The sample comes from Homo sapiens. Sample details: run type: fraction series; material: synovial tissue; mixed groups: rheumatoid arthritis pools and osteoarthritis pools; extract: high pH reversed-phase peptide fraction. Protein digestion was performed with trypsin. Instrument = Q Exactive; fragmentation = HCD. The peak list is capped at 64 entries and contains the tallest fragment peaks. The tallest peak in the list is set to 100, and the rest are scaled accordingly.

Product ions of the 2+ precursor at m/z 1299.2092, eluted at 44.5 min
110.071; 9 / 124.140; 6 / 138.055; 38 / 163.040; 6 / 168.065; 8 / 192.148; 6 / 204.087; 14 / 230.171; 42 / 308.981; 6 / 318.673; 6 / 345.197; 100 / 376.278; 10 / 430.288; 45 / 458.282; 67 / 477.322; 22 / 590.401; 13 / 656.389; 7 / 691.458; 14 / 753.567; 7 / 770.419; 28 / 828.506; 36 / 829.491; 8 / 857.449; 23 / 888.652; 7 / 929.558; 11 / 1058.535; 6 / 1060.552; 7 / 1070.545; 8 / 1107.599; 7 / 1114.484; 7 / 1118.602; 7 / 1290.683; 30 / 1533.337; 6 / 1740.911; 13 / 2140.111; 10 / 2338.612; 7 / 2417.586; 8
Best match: [TMT6plex]-DIPTNSPELEETLTHTITK[TMT6plex] [very high, 99%]
Mods: a TMT 6/10/11-plex tag on the N-terminus and a TMT 6/10/11-plex tag on K19 | Monoisotopic mass: 2596.4002 Da | Matched intensity: 72% | Bond coverage: 11 of 18 | Protein: Kininogen-1 (KNG1, P01042) | Protein positions: 270-288 | Organism: Homo sapiens | Neutral mass: 2596.404 Da
Fragment assignments:
345.197	b1
458.282	b2
430.288	a2
230.171	whole tag
828.506	y5
1290.683	prec-NH3^2
770.419	b5
857.449	b6
477.322	y2
691.458	y4
590.401	y3
929.558	y6
376.278	y1
2140.111	y17
110.071	H immonium
656.389	b4
1118.602	y18-NH3^2